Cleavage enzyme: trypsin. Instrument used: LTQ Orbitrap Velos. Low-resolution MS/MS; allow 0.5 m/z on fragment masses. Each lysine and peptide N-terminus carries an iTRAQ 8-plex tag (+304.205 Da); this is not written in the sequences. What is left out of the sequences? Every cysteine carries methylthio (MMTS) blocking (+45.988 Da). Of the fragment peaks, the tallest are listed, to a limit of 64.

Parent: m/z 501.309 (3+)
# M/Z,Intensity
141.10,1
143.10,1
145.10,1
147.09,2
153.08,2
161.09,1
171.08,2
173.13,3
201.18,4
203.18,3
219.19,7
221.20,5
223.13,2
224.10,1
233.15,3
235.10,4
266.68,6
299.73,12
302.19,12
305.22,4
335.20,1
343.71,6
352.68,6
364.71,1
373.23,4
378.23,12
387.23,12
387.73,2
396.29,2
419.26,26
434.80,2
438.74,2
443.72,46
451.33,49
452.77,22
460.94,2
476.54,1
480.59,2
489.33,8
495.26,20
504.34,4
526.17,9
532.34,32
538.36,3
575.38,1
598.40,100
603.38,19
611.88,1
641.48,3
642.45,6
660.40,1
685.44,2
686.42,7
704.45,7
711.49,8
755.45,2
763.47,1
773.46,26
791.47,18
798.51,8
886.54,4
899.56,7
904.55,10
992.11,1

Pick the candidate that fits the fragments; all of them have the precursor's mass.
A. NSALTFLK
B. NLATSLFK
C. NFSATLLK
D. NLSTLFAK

B; NLATSLFK. b and y ion matches: 4 for A, 12 for B, 2 for C and 4 for D.

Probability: 99%
Annotated peaks: 598.40 = y2, 451.33 = y1, 443.72 = b6-H2O^2+, 532.34 = b2, 419.26 = b1, 773.46 = b5-H2O, 452.77 = b6^2+, 495.26 = parent-H2O^3+, 603.38 = b3, 791.47 = b5, 387.23 = b5-H2O^2+, 299.73 = y2^2+, 302.19 = b3^2+, 904.55 = b6, 526.17 = b7^2+, 711.49 = y3, 798.51 = y4, 899.56 = y5, 704.45 = b4, 686.42 = b4-H2O, 343.71 = b4-H2O^2+, 352.68 = b4^2+, 886.54 = b6-H2O, 504.34 = a2, 396.29 = b5^2+